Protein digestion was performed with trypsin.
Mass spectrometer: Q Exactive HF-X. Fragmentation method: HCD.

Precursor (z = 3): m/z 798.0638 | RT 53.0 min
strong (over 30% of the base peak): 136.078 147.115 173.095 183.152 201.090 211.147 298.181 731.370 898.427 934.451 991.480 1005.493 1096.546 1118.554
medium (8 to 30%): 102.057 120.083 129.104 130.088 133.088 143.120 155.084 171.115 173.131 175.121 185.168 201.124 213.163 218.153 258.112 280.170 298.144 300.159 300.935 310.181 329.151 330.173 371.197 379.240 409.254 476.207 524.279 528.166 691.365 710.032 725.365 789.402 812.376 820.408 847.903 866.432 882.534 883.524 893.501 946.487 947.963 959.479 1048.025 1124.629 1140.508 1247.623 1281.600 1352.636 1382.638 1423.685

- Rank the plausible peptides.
  AEPLSVTAAEAAYGDM(ox)FKDVYK
How sure: 99%

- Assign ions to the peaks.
  173.095 [a2]; 991.480 [y18 2+]; 201.090 [b2]; 731.370 [y20 3+]; 136.078 [immonium Y]; 898.427 [y16 2+]; 147.115 [y1]; 1096.546 [y20 2+]; 298.181 [internal PLS]; 129.104 [y1-H2O]; 102.057 [immonium E]; 310.181 [y2]; 959.479 [y18-CH4SO 2+]; 947.963 [y17 2+]; 847.903 [y15 2+]; 1281.600 [y10]; 280.170 [internal PLS-H2O]; 120.083 [immonium F]; 1048.025 [y19 2+]; 130.088 [y1-NH3]; 812.376 [y14 2+]; 298.144 [b3]; 1352.636 [y11]; 866.432 [y16-CH4SO 2+]; 524.279 [y4]; 409.254 [y3]; 946.487 [y7]; 1423.685 [y12]